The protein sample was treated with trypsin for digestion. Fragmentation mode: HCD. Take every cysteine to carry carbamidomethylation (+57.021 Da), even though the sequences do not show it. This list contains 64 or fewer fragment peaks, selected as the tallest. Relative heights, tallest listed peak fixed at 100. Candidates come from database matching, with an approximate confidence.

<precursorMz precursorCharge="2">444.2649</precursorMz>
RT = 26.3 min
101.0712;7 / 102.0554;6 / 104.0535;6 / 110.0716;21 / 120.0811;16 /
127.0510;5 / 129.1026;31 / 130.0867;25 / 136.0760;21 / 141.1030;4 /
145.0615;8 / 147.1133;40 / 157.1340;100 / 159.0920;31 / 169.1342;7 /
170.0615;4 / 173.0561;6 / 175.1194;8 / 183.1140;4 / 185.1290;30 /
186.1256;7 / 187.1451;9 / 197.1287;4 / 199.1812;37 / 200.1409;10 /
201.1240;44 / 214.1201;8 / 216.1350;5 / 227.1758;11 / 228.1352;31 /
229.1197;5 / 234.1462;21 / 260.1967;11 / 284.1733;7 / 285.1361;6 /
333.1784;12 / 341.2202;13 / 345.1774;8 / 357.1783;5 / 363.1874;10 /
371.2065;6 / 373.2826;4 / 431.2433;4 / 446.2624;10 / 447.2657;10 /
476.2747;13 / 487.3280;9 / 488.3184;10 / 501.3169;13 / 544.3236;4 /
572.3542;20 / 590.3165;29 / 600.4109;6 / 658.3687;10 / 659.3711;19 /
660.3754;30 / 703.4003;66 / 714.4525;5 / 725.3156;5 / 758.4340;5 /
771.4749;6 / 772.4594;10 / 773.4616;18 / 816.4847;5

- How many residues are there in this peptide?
  It contains 8 residues.

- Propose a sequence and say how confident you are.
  {"ALLNLESK": "secure, 99%"}

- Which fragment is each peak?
  a2 157.1340 | y6 703.4003 | y1 147.1133 | y1-H2O 129.1026 | b2 185.1290 | y5 590.3165 | y1-NH3 130.0867 | y2 234.1462 | y4 476.2747 | y3 363.1874 | y3-H2O 345.1774 | Imm-E 102.0554 | int. NLE 357.1783 | y7 816.4847 | y2-H2O 216.1350
Likely interfering peptide: LLNVIGEK (2+), giving b2 227.1758 | y3 333.1784 | b3 341.2202 | y4 446.2624 | y6 659.3711 | y7 772.4594